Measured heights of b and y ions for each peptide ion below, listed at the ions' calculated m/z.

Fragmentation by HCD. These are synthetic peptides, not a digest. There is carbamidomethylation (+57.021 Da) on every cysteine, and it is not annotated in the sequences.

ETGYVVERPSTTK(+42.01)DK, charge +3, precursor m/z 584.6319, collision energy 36
Ion at 147.113, int. 140 "y1"
Ion at 231.098, int. 50 "b2"
Ion at 262.140, int. 190 "y2"
Ion at 288.119, int. 10 "b3"
Ion at 409.716, int. 20 "y7++"
Ion at 432.245, int. 100 "y3"
Ion at 487.767, int. 120 "y8++"
Ion at 533.293, int. 40 "y4"
Ion at 552.288, int. 280 "y9++"
Ion at 601.822, int. 1000 "y10++"
Ion at 634.341, int. 30 "y5"
Ion at 651.357, int. 900 "y11++"
Ion at 721.373, int. 20 "y6"
Ion at 732.888, int. 100 "y12++"
Ion at 761.399, int. 330 "y13++"
Ion at 811.923, int. 50 "y14++"
Ion at 818.425, int. 170 "y7"
Ion at 974.527, int. 20 "y8"
Ion at 1103.569, int. 40 "y9"
Ion at 1202.638, int. 70 "y10"
Ion at 1301.706, int. 20 "y11"

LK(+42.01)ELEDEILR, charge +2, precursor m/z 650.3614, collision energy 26
Ion at 175.119, int. 50 "y1"
Ion at 284.197, int. 530 "b2"
Ion at 288.203, int. 40 "y2"
Ion at 401.287, int. 30 "y3"
Ion at 413.239, int. 260 "b3"
Ion at 526.324, int. 60 "b4"
Ion at 530.330, int. 50 "y4"
Ion at 593.819, int. 270 "y9++"
Ion at 645.357, int. 120 "y5"
Ion at 655.366, int. 20 "b5"
Ion at 770.393, int. 10 "b6"
Ion at 774.399, int. 210 "y6"
Ion at 887.483, int. 360 "y7"
Ion at 899.436, int. 20 "b7"
Ion at 1012.520, int. 20 "b8"
Ion at 1016.526, int. 1000 "y8"
Ion at 1125.604, int. 10 "b9"
Ion at 1186.631, int. 40 "y9"

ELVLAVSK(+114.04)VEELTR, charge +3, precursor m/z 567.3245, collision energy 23
Ion at 175.119, int. 40 "y1"
Ion at 243.134, int. 200 "b2"
Ion at 276.167, int. 70 "y2"
Ion at 342.202, int. 100 "b3"
Ion at 373.706, int. 40 "y6++"
Ion at 389.251, int. 80 "y3"
Ion at 455.286, int. 30 "b4"
Ion at 494.775, int. 90 "y7++"
Ion at 518.293, int. 200 "y4"
Ion at 526.324, int. 30 "b5"
Ion at 527.319, int. 20 "b9++"
Ion at 538.291, int. 550 "y8++"
Ion at 587.825, int. 630 "y9++"
Ion at 623.344, int. 1000 "y10++"
Ion at 625.392, int. 30 "b6"
Ion at 647.336, int. 350 "y5"
Ion at 679.886, int. 930 "y11++"
Ion at 712.424, int. 30 "b7"
Ion at 729.420, int. 540 "y12++"
Ion at 746.404, int. 140 "y6"
Ion at 785.962, int. 20 "y13++"
Ion at 988.542, int. 10 "y7"
Ion at 1075.574, int. 40 "y8"

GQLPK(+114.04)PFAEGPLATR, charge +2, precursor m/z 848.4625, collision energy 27
Ion at 175.119, int. 10 "y1"
Ion at 186.087, int. 200 "b2"
Ion at 276.167, int. 20 "y2"
Ion at 299.171, int. 70 "b3"
Ion at 614.362, int. 60 "y6"
Ion at 638.362, int. 60 "b5"
Ion at 650.854, int. 40 "y11++"
Ion at 699.380, int. 1000 "y12++"
Ion at 743.405, int. 30 "y7"
Ion at 755.922, int. 210 "y13++"
Ion at 814.442, int. 40 "y8"
Ion at 961.510, int. 20 "y9"
Ion at 1058.563, int. 610 "y10"
Ion at 1082.563, int. 10 "b9"
Ion at 1300.701, int. 30 "y11"
Ion at 1397.754, int. 260 "y12"
Ion at 1510.838, int. 10 "y13"

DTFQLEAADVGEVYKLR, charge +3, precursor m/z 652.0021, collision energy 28
Ion at 175.119, int. 40 "y1"
Ion at 217.082, int. 200 "b2"
Ion at 288.203, int. 40 "y2"
Ion at 364.150, int. 50 "b3"
Ion at 416.298, int. 60 "y3"
Ion at 432.751, int. 50 "y7++"
Ion at 482.285, int. 150 "y8++"
Ion at 492.209, int. 110 "b4"
Ion at 539.798, int. 110 "y9++"
Ion at 575.317, int. 220 "y10++"
Ion at 579.361, int. 120 "y4"
Ion at 605.293, int. 70 "b5"
Ion at 610.835, int. 480 "y11++"
Ion at 675.357, int. 700 "y12++"
Ion at 678.430, int. 90 "y5"
Ion at 731.899, int. 1000 "y13++"
Ion at 795.928, int. 320 "y14++"
Ion at 807.472, int. 50 "y6"
Ion at 864.494, int. 430 "y7"
Ion at 869.462, int. 280 "y15++"
Ion at 963.562, int. 140 "y8"
Ion at 1078.589, int. 150 "y9"
Ion at 1149.626, int. 100 "y10"
Ion at 1220.663, int. 90 "y11"
Ion at 1349.706, int. 50 "y12"

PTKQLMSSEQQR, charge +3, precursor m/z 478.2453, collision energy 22
Ion at 175.119, int. 70 "y1"
Ion at 199.108, int. 60 "b2"
Ion at 216.122, int. 20 "y3++"
Ion at 280.643, int. 30 "y4++"
Ion at 284.676, int. 130 "b5++"
Ion at 303.178, int. 90 "y2"
Ion at 324.159, int. 120 "y5++"
Ion at 327.203, int. 50 "b3"
Ion at 350.197, int. 480 "b6++"
Ion at 367.675, int. 220 "y6++"
Ion at 393.713, int. 130 "b7++"
Ion at 431.236, int. 300 "y3"
Ion at 433.195, int. 120 "y7++"
Ion at 437.229, int. 70 "b8++"
Ion at 455.261, int. 50 "b4"
Ion at 489.737, int. 20 "y8++"
Ion at 501.750, int. 120 "b9++"
Ion at 560.279, int. 240 "y4"
Ion at 565.779, int. 50 "b10++"
Ion at 568.345, int. 100 "b5"
Ion at 617.814, int. 220 "y10++"
Ion at 629.808, int. 20 "b11++"
Ion at 647.311, int. 440 "y5"
Ion at 668.338, int. 450 "y11++"
Ion at 699.386, int. 110 "b6"
Ion at 734.343, int. 1000 "y6"
Ion at 786.418, int. 50 "b7"
Ion at 865.383, int. 100 "y7"
Ion at 873.450, int. 10 "b8"
Ion at 978.467, int. 10 "y8"

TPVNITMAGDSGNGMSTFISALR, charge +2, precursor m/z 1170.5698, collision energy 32
Ion at 175.119, int. 234 "y1"
Ion at 199.108, int. 208 "b2"
Ion at 298.176, int. 156 "b3"
Ion at 412.219, int. 909 "b4"
Ion at 446.272, int. 286 "y4"
Ion at 525.303, int. 532 "b5"
Ion at 559.356, int. 169 "y5"
Ion at 626.351, int. 260 "b6"
Ion at 894.504, int. 338 "y8"
Ion at 1082.566, int. 234 "y10"
Ion at 1253.631, int. 338 "y12"
Ion at 1340.663, int. 714 "y13"
Ion at 1455.690, int. 182 "y14"
Ion at 1512.711, int. 870 "y15"
Ion at 1583.748, int. 987 "y16"
Ion at 1714.789, int. 610 "y17"
Ion at 1815.836, int. 1000 "y18"